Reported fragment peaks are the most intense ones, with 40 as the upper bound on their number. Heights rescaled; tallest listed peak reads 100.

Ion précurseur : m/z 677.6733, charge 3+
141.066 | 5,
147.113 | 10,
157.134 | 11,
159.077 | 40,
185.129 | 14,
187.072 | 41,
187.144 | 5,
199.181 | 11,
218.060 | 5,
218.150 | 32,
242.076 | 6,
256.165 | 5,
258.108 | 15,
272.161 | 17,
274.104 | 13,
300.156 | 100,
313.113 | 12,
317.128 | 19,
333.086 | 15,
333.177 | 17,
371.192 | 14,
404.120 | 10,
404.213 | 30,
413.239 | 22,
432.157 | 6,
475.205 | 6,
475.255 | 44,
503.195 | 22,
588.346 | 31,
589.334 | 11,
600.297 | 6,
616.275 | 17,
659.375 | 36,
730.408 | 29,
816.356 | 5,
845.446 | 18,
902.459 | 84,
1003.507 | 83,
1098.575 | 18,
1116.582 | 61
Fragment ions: 147.113: y1 +K, 218.150: y2 +A, 333.177: y3 +D, 404.213: y4 +A, 475.255: y5 +A, 659.375: y7 +AL, 730.408: y8 +A, 845.446: y9 +D, 902.459: y10 +G, 1003.507: y11 +T, 1116.582: y12 +L, 187.072: b2 +DA, 300.156: b3 +I, 413.239: b4 +I, 816.356: b8, 1098.575: y12-H2O, 159.077: a2, 272.161: a3, 157.134: int AI-CO, 185.129: int AI, 218.060: int C(cam)G, 256.165: int AAL, 258.108: int DAA, 274.104: int TGD, 317.128: int C(cam)GV, 333.086: int DC(cam)G, 371.192: int DAAL, 404.120: int ADC(cam)G, 432.157: int DC(cam)GV
Possible identities:
- DAIIADC(cam)GVLTGDAALAADAK 0.99
Molecular formula: C85H143N23O32S | Theoretical neutral mass: 2029.9990 Da | Precursor error: -0.5 ppm | Explained intensity: 86% | Bond coverage: 15 of 20 | Residues the ladder does not order: D1-A2, A5-G8, A15-L16

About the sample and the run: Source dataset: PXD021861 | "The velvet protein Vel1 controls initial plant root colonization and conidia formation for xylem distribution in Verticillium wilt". Source species: Verticillium dahliae JR2. The sample: strain: JR2; material: mycelium; medium: potato dextrose medium; time: 72 h growth; extract: GFP-Trap affinity pull-down. Protein digestion was performed with trypsin. Tandem mass spectra were obtained on Q Exactive HF. Peaks come from MaxQuant's processed lists, in which most multiply charged fragments are given as 1+.